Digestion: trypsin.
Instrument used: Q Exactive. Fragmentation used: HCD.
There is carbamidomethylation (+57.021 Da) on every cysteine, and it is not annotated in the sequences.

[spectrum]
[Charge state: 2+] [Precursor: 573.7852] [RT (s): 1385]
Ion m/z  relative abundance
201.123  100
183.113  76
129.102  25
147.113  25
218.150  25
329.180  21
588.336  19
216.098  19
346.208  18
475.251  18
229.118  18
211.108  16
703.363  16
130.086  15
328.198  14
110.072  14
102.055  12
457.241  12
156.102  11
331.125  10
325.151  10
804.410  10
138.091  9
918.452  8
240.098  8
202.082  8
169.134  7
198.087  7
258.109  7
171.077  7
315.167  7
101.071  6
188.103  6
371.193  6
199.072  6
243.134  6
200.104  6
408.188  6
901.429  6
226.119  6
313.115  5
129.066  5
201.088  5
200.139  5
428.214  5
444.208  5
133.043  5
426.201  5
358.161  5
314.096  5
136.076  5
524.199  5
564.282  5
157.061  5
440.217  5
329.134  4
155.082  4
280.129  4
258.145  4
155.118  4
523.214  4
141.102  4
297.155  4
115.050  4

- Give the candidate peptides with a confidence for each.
  EVNTDLEQAK
Match confidence: almost certain

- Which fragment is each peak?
  101.071 [Q immonium]; 102.055 [a1]; 129.102 [y1-H2O]; 130.086 [y1-NH3]; 147.113 [y1]; 188.103 [NT-CO internal]; 198.087 [NT-H2O internal]; 200.104 [QA internal]; 200.139 [y2-H2O]; 201.123 [a2]; 211.108 [b2-H2O]; 216.098 [NT internal]; 218.150 [y2]; 229.118 [b2]; 240.098 [EQ-H2O internal]; 243.134 [LE internal]; 258.109 [EQ internal]; 313.115 [NTD-H2O internal]; 315.167 [a3]; 325.151 [b3-H2O]; 328.198 [y3-H2O]; 329.180 [y3-NH3]; 331.125 [NTD internal]; 346.208 [y3]; 358.161 [DLE internal]; 371.193 [LEQ internal]; 426.201 [b4-H2O]; 444.208 [b4]; 457.241 [y4-H2O]; 475.251 [y4]; 588.336 [y5]; 703.363 [y6]; 804.410 [y7]; 901.429 [y8-NH3]; 918.452 [y8]

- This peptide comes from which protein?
  Proline dehydrogenase 1, mitochondrial (slgA, Q04499), residues 490 to 499.

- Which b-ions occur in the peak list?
  b2 and b4.